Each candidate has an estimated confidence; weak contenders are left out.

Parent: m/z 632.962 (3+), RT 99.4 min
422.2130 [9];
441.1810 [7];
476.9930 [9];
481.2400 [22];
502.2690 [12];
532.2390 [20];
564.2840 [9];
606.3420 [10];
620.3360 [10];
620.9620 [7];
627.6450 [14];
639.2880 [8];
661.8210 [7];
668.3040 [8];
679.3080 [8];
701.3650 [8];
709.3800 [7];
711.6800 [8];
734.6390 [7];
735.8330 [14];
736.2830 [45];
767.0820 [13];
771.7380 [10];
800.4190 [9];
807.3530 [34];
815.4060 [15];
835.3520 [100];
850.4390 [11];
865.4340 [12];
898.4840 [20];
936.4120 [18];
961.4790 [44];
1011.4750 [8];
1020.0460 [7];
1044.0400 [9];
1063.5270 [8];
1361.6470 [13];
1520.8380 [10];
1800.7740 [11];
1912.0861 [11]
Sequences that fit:
1. DYREDGVTPYM[+15.9949]IFFK, probability 85%
2. another sequence or form, probability 15%
PTMs: oxidation on M11 | Calculated mass: 1895.8764 Da | Share of listed intensity explained: 43% | Bond coverage: 4 of 14 | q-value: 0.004 | Protein: Translationally-controlled tumor protein (TPT1, P13693) | Residues: 150-164 | Species: Homo sapiens | Measured neutral mass: 1895.864 Da | Termini: one end was not made by the enzyme | Residues whose order the peaks leave open: D1-G6, P9-Y10, M11-K15
Ions assigned:
422.2130 [9] n/a;
441.1810 [7] n/a;
476.9930 [9] n/a;
481.2400 [22] y7++;
502.2690 [12] n/a;
532.2390 [20] n/a;
564.2840 [9] n/a;
606.3420 [10] n/a;
620.3360 [10] n/a;
620.9620 [7] n/a;
627.6450 [14] n/a;
639.2880 [8] n/a;
661.8210 [7] n/a;
668.3040 [8] int(PYM[+15.9949]IF);
679.3080 [8] n/a;
701.3650 [8] y5;
709.3800 [7] n/a;
711.6800 [8] n/a;
734.6390 [7] n/a;
735.8330 [14] n/a;
736.2830 [45] b6;
767.0820 [13] n/a;
771.7380 [10] n/a;
800.4190 [9] n/a;
807.3530 [34] a7;
815.4060 [15] n/a;
835.3520 [100] b7;
850.4390 [11] n/a;
865.4340 [12] n/a;
898.4840 [20] n/a;
936.4120 [18] n/a;
961.4790 [44] y7;
1011.4750 [8] n/a;
1020.0460 [7] n/a;
1044.0400 [9] n/a;
1063.5270 [8] n/a;
1361.6470 [13] n/a;
1520.8380 [10] n/a;
1800.7740 [11] n/a;
1912.0861 [11] n/a

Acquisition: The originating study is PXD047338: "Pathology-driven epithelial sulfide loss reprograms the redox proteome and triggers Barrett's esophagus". The sample material stems from Homo sapiens. Experimental condition: material: esophageal biopsy. Digestion was done with trypsin. Recorded on timsTOF Pro 2.